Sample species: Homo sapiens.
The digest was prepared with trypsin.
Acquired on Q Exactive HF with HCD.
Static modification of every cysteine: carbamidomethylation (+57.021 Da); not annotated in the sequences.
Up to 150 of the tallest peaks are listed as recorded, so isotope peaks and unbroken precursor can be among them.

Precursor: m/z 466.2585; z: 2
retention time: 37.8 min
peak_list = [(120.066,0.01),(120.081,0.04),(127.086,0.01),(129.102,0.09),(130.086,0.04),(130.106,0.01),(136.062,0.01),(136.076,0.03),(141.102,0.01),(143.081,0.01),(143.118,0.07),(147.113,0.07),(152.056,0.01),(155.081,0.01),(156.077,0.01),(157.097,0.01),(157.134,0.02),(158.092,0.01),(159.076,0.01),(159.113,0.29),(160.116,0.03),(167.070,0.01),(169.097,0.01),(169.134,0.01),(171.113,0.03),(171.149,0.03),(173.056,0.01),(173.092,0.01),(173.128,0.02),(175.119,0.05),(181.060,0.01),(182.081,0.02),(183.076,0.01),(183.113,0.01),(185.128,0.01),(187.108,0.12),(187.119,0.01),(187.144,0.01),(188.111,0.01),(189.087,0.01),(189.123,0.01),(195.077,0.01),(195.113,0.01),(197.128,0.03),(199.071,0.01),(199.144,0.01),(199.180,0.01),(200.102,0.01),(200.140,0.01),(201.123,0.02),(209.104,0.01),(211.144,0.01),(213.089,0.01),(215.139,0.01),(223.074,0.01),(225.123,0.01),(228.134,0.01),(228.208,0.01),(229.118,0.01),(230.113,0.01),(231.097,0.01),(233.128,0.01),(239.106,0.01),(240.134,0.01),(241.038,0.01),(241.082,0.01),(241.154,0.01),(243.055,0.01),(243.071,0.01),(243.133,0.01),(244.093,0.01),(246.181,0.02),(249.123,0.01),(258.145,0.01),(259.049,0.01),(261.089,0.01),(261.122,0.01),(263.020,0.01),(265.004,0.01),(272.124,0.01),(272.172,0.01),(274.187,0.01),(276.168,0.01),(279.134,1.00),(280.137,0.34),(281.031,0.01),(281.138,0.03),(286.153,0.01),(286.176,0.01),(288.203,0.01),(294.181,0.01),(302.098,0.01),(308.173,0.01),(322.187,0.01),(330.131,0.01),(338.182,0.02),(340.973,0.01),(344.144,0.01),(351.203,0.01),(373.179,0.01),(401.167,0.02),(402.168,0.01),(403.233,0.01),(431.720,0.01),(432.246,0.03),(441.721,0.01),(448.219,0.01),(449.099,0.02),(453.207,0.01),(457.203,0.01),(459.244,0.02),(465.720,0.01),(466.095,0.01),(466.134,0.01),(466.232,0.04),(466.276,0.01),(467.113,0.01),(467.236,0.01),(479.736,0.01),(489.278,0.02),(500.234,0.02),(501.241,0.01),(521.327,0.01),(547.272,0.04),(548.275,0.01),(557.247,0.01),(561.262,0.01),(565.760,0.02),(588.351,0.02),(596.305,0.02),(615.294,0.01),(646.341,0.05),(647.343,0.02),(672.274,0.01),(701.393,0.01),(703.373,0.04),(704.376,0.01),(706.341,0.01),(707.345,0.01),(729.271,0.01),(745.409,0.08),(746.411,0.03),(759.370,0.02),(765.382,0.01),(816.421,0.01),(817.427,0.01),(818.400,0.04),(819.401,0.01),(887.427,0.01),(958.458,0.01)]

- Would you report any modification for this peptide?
  No reportable modification.

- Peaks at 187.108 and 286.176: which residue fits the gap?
  The two peaks differ by 99.068; this matches valine (V), residue mass 99.068.

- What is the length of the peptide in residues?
  9 amino acid residues.

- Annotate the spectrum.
  y1 +K at 147.11 | y2 +V at 246.18 | y4 +GE at 432.25 | y5 +D at 547.27 | y6 +V at 646.34 | y7 +V at 745.41 | b2 +SV at 187.11 | b3 +V at 286.18 | y1-H2O at 129.10 | y1-NH3 at 130.09 | b2-H2O at 169.10 | a2 at 159.11 | VDG internal at 272.12 | DGE internal at 302.10 | VDGE internal at 401.17 | y1-H2O 13C at 130.11 | a2 13C at 160.12 | b2 13C at 188.11 | VDGE internal 13C at 402.17 | y5 13C at 548.28 | y6 13C at 647.34 | y7 13C at 746.41

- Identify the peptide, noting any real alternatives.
  SVVVDGEVK (confidence 99%)

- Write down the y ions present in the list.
  y1, y2, y4, y5, y6 and y7.

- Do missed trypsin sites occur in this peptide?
  None were missed.

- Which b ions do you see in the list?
  b2 and b3.